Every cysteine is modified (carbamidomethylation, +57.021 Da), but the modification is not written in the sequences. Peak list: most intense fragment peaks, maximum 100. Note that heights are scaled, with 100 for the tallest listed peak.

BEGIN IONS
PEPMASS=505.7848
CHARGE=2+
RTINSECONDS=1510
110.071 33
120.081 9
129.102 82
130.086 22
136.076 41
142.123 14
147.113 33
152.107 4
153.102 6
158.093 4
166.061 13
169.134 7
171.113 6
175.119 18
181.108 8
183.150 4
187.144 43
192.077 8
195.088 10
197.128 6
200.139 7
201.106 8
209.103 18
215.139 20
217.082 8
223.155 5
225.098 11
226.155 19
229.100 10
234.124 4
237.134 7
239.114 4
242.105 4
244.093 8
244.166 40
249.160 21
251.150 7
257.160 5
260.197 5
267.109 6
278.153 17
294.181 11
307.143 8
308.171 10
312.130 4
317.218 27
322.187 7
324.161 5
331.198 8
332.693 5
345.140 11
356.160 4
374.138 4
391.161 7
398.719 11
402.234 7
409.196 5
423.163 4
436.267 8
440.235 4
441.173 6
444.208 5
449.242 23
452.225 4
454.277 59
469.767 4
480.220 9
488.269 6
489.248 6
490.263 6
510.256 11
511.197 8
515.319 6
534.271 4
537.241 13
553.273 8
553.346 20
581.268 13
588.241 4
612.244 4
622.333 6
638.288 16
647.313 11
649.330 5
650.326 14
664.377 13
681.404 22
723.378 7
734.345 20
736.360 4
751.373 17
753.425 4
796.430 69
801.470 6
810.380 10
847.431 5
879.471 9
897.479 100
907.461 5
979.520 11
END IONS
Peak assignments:
m/z 147.113: y1 +K
m/z 260.197: y2 +L
m/z 317.218: y3 +G
m/z 454.277: y4 +H
m/z 553.346: y5 +V
m/z 681.404: y6 +Q
m/z 796.430: y7 +N[+0.9840]
m/z 398.719: y7 2+
m/z 897.479: y8 +T
m/z 449.242: y8 2+
m/z 215.139: b2 +IT
m/z 751.373: b7
m/z 129.102: y1-H2O
m/z 130.086: y1-NH3
m/z 436.267: y4-H2O
m/z 664.377: y6-NH3
m/z 332.693: y6-NH3 2+
m/z 879.471: y8-H2O
m/z 440.235: y8-H2O 2+
m/z 197.128: b2-H2O
m/z 734.345: b7-NH3
m/z 847.431: b8-NH3
m/z 187.144: a2
m/z 723.378: a7
m/z 171.113: int GL
m/z 195.088: int HG
m/z 217.082: int TN[+0.9840]
m/z 237.134: int VH
m/z 244.093: int N[+0.9840]Q
m/z 308.171: int HGL
m/z 345.140: int TN[+0.9840]Q
m/z 444.208: int TN[+0.9840]QV
m/z 480.220: int N[+0.9840]QVH
m/z 110.071: imm H
Peptide matches: {"ITN[+0.9840]QVHGLK": 0.99}
PTMs: deamidation on N3
Elemental formula: C44H75N13O14
Error: -0.6 ppm
Backbone bonds with an ion: 8 of 8
Precursor neutral mass: 1009.555 Da
Order not shown by the fragments: none

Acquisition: Sample origin: Homo sapiens. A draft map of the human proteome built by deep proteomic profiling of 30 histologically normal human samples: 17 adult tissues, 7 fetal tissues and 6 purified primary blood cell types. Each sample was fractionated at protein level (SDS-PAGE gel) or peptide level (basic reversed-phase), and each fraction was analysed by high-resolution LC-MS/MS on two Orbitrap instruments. Experimental condition: clinical group: histologically normal; time: adult; material: retina; extract: basic reversed-phase peptide fractionation; method: basic reversed-phase fractionation, LTQ Orbitrap Elite; fraction: 06. The protease here was trypsin. The fragmentation method was HCD.